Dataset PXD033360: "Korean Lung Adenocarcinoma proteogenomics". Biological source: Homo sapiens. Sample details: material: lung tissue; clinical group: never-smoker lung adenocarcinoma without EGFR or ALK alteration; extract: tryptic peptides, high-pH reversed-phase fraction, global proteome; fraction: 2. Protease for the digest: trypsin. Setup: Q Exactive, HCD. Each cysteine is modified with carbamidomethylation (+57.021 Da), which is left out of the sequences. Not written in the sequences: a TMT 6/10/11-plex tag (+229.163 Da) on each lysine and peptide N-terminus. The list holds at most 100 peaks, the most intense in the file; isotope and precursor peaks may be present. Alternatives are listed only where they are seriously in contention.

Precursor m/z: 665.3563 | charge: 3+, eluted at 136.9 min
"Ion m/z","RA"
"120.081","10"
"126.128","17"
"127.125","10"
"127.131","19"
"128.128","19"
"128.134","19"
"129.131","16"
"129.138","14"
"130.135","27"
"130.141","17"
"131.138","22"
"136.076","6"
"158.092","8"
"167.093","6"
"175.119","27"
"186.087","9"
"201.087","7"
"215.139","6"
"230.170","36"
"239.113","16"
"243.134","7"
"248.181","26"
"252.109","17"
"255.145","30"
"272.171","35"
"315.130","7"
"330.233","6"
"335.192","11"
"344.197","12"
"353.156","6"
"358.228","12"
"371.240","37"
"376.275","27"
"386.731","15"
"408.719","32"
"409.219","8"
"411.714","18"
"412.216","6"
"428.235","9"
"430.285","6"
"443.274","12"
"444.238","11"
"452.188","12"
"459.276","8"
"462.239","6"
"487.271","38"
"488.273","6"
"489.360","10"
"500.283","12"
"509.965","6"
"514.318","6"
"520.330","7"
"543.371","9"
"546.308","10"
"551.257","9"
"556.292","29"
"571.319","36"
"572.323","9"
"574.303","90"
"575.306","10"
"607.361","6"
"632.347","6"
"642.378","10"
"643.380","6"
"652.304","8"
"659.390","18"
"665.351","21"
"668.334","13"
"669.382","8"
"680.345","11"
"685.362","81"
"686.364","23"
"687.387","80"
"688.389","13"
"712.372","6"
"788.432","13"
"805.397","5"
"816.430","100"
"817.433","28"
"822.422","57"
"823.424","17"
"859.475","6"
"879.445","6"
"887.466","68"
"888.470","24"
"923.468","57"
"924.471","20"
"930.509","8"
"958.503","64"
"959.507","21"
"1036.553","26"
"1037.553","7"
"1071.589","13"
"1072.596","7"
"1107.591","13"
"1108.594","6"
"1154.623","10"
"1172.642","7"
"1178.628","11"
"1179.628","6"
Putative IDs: {"GAESLEAALTHNAEVPR": "very high"}
Calculated mass: 1993.0432 Da | Matched intensity: 85% | Bond coverage: 15 of 16 | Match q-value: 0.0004 | Source protein: Arf-GAP with coiled-coil, ANK repeat and PH domain-containing protein 1 (ACAP1, Q15027) | Location: 130-146 | Neutral mass: 1993.047 Da | Order taken from the database: G1-A2
Fragment ions: 126.128 is reporter, 127.125 is reporter, 127.131 is reporter, 128.128 is reporter, 128.134 is reporter, 129.131 is reporter, 129.138 is reporter, 130.135 is reporter, 130.141 is reporter, 131.138 is reporter, 158.092 is y1-NH3, 175.119 is y1, 186.087 is int. NA, 201.087 is int. AE, 215.139 is int. LT, 230.170 is intact tag, 239.113 is int. TH, 243.134 is int. LE, 252.109 is int. HN, 255.145 is y2-NH3, 272.171 is y2, 315.130 is int. NAE, 330.233 is a2, 353.156 is int. THN, 358.228 is b2, 371.240 is y3, 411.714 is y7(2+), 412.216 is y7(2+) isotope, 452.188 is int. HNAE, 459.276 is a3, 462.239 is y8(2+), 487.271 is b3, 488.273 is b3 isotope, 500.283 is y4, 546.308 is a4, 556.292 is b4-H2O, 571.319 is y5, 572.323 is y5 isotope, 574.303 is b4, 575.306 is b4 isotope, 659.390 is a5, 665.351 is precursor(3+), 668.334 is y6-NH3, 669.382 is b5-H2O, 685.362 is y6, 686.364 is y6 isotope, 687.387 is b5, 688.389 is b5 isotope, 712.372 is b12(2+), 788.432 is a6, 805.397 is y7-NH3, 816.430 is b6, 817.433 is b6 isotope, 822.422 is y7, 823.424 is y7 isotope, 859.475 is a7, 887.466 is b7, 888.470 is b7 isotope, 923.468 is y8, 924.471 is y8 isotope, 930.509 is a8, 958.503 is b8, 959.507 is b8 isotope, 1036.553 is y9, 1037.553 is y9 isotope, 1071.589 is b9, 1072.596 is b9 isotope, 1107.591 is y10, 1108.594 is y10 isotope, 1154.623 is b10-H2O, 1172.642 is b10, 1178.628 is y11, 1179.628 is y11 isotope